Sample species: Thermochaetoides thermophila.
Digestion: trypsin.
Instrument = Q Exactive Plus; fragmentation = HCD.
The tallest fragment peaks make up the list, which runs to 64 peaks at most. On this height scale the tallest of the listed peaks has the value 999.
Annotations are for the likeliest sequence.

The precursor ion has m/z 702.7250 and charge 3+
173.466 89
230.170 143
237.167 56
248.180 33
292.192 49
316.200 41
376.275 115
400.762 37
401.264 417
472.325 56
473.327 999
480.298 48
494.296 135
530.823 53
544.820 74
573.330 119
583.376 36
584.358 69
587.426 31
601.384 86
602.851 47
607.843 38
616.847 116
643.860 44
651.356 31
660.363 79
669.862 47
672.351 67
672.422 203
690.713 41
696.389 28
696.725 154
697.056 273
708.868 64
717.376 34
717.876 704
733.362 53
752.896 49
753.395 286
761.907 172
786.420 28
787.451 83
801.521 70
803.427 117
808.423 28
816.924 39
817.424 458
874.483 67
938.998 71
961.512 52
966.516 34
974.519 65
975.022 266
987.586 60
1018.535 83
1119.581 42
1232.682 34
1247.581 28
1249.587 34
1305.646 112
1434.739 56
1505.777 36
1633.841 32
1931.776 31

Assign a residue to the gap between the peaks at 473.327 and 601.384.
Observed difference: 128.057. Matching residue: glutamine (Q). Residue mass: 128.059.

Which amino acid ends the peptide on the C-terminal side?
It is lysine (K).

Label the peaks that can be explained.
230.170 intact tag, 237.167 y2^2, 376.275 y1, 401.264 b3^2, 473.327 y2, 494.296 b5^2, 544.820 b6^2, 573.330 b7^2, 583.376 y3-H2O, 584.358 y3-NH3, 587.426 b1, 601.384 y3, 607.843 b8-H2O^2, 616.847 b8^2, 651.356 b9-H2O^2, 660.363 b9^2, 672.422 y4, 696.725 p-H2O^3, 697.056 p-H2O^3 iso1, 708.868 b10-H2O^2, 717.876 b10^2, 753.395 b11^2, 787.451 y5, 801.521 b3, 808.423 b12-H2O^2, 817.424 b12^2, 874.483 y6, 961.512 y7, 987.586 b5, 1018.535 y8, 1119.581 y9, 1232.682 b8, 1305.646 y11, 1434.739 b10, 1505.777 b11, 1633.841 b12

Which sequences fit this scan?
[TMT6plex]-K[TMT6plex]VDGETGSSDAQPK[TMT6plex]
Estimated confidence: 99%
Other candidates: none

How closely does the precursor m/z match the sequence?
m/z calculated: 702.7264. Resulting error: -2.0 ppm.

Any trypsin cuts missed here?
1; cleavage was missed after K1.

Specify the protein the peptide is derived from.
Uncharacterized protein (CTHT_0020530, G0S3C6, Chaetomium thermophilum), residues 856 to 869.

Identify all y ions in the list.
y1, y2, y3, y4, y5, y6, y7, y8, y9 and y11.